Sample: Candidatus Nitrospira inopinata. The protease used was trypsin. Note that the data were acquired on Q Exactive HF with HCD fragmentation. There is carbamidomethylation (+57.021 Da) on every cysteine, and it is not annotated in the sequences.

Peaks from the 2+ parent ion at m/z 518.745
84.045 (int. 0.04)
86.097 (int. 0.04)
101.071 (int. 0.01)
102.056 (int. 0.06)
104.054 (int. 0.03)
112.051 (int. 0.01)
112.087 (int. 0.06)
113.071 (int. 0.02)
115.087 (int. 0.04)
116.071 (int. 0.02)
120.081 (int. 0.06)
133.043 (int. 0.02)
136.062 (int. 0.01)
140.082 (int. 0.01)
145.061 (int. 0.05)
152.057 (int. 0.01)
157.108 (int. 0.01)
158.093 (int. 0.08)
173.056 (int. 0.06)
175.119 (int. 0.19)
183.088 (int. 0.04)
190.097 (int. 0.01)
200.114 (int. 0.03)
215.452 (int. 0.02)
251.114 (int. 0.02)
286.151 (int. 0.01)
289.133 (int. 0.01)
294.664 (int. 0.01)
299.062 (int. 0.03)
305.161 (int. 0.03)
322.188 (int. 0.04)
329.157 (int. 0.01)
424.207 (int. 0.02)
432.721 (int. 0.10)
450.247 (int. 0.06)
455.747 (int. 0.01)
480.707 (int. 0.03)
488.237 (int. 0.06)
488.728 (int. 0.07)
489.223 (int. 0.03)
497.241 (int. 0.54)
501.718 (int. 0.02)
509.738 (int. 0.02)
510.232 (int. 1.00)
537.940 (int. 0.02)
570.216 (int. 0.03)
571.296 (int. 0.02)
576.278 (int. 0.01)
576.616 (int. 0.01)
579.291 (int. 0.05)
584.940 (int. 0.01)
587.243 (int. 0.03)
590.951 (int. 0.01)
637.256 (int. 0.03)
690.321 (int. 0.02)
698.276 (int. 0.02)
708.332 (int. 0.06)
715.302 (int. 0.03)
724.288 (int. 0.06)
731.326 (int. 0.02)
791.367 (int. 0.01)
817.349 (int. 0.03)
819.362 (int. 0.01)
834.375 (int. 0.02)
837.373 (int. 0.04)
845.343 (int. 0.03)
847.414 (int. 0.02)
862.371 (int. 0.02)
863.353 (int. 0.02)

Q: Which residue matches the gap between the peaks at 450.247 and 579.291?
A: The difference is 129.044, which corresponds to glutamate (E), residue mass 129.043.

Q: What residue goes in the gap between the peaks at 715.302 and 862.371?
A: Subtraction gives 147.069, which matches the residue mass of phenylalanine (F) (147.068).

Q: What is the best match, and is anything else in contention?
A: [+43.0058]-EREEQFR (highly likely)

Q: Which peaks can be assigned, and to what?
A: {"175.119": "y1", "322.188": "y2", "450.247": "y3", "579.291": "y4", "708.332": "y5", "432.721": "y6^2", "173.056": "b1", "329.157": "b2", "587.243": "b4", "715.302": "b5", "862.371": "b6", "157.108": "y1-18", "158.093": "y1-17", "305.161": "y2-17", "690.321": "y5-18", "847.414": "y6-17", "424.207": "y6-17^2", "570.216": "b4-17", "698.276": "b5-17", "845.343": "b6-17", "145.061": "a1", "834.375": "a6", "509.738": "precursor-18^2", "510.232": "precursor-17^2", "286.151": "internal-RE", "84.045": "Imm-E-18", "101.071": "Imm-Q", "102.056": "Imm-E", "112.087": "Imm-R-17", "120.081": "Imm-F"}

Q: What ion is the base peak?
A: The ion precursor-17^2 gives the peak at m/z 510.232; it corresponds to the whole peptide after loss of ammonia.

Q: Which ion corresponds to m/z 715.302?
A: m/z 715.302, ion b5, the first 5 residues (EREEQ), charge 1+.

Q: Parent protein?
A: Putative Outer membrane chaperone Skp (NITINOP_3136, A0A0S4KUM4), residues 103 to 109.

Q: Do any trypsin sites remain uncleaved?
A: 1: after R2.